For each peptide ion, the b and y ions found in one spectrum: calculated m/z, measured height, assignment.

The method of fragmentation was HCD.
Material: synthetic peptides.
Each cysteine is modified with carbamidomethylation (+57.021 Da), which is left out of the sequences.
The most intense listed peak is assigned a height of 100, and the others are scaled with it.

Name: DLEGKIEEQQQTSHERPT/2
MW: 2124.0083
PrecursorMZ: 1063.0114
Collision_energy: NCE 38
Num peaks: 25
217.118 20 y(2)
229.118 100 b(2)
358.161 43 b(3)
373.219 56 y(3)
415.182 23 b(4)
502.262 37 y(4)
543.277 17 b(5)
639.321 47 y(5)
656.361 56 b(6)
726.353 59 y(6)
735.334 7 y(12)++
785.404 20 b(7)
791.876 6 y(13)++
827.401 49 y(7)
855.924 5 y(14)++
884.435 13 y(15)++
914.447 5 b(8)
948.956 5 y(16)++
955.459 49 y(8)
1005.498 7 y(17)++
1083.518 44 y(9)
1211.576 50 y(10)
1340.619 32 y(11)
1469.661 39 y(12)
1582.746 10 y(13)

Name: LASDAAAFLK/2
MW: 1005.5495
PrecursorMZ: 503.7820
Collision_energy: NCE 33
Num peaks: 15
147.113 11 y(1)
185.128 47 b(2)
260.197 14 y(2)
272.160 5 b(3)
387.187 2 b(4)
407.265 25 y(3)
458.225 1 b(5)
478.302 18 y(4)
529.262 1 b(6)
549.340 19 y(5)
620.377 30 y(6)
735.404 20 y(7)
747.367 2 b(8)
822.436 100 y(8)
893.473 45 y(9)

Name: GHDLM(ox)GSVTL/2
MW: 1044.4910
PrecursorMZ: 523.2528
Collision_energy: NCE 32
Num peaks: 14
132.102 41 y(1)
195.088 21 b(2)
233.150 100 y(2)
285.621 4 b(5)++
310.115 21 b(3)
332.218 1 y(3)
357.647 11 b(7)++
423.199 19 b(4)
457.705 13 b(9)++
570.234 20 b(5)
627.255 16 b(6)
714.288 34 b(7)
813.356 28 b(8)
914.404 7 b(9)